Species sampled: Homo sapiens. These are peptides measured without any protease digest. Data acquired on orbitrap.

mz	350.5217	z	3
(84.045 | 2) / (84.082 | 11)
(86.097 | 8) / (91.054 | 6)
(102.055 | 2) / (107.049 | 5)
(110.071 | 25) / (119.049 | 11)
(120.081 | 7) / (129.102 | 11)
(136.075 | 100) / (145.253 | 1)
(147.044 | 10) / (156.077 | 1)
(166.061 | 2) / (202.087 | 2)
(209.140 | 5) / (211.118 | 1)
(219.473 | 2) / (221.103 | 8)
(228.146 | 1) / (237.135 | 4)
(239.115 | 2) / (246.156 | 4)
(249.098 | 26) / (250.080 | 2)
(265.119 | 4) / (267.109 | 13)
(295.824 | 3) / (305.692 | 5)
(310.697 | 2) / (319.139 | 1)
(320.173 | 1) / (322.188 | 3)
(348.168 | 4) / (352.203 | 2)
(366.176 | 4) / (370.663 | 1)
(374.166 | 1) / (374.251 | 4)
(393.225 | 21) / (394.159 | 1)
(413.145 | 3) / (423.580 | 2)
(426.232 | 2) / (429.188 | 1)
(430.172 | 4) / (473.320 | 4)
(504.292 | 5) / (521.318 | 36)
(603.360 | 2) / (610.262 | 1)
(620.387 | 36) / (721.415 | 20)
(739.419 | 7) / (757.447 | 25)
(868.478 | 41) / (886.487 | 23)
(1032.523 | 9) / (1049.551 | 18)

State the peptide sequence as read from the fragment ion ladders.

From precursor m/z 350.5217 and charge 3+, the neutral mass comes to 1048.543 Da.

Series: y; read from: C-terminus; start: water plus a proton (19.018):
y2 322.188: +303.170 = possibly F + R
y3 393.225: +71.037 = A
y4 521.318: +128.093 = K
y5 620.387: +99.069 = V
y6 757.447: +137.060 = H
y7 886.487: +129.040 = E
Remainder from the last y ion to MH+: 163.06 = Y

These singly charged ions give only part of the sequence: YEHVKA[gap 303.170].

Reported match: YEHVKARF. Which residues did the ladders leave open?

303.170 Da is RF, whose residues add up to 303.170.
Total: 1048.545 Da calculated, 1048.543 Da from the precursor.

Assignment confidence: 99%
Annotated peaks:
322.188,y2 +RF
393.225,y3 +A
521.318,y4 +K
620.387,y5 +V
310.697,y5++
757.447,y6 +H
886.487,y7 +E
430.172,b3 +YEH
504.292,y4-NH3
603.360,y5-NH3
868.478,y7-H2O
1049.551,prec
209.140,internal HV-CO
228.146,internal AR
237.135,internal HV
239.115,internal EH-CO
249.098,internal EH-H2O
267.109,internal EH
348.168,internal EHV-H2O
366.176,internal EHV
84.045,imm E-H2O
84.082,imm K-NH3
102.055,imm E
110.071,imm H
120.081,imm F
136.075,imm Y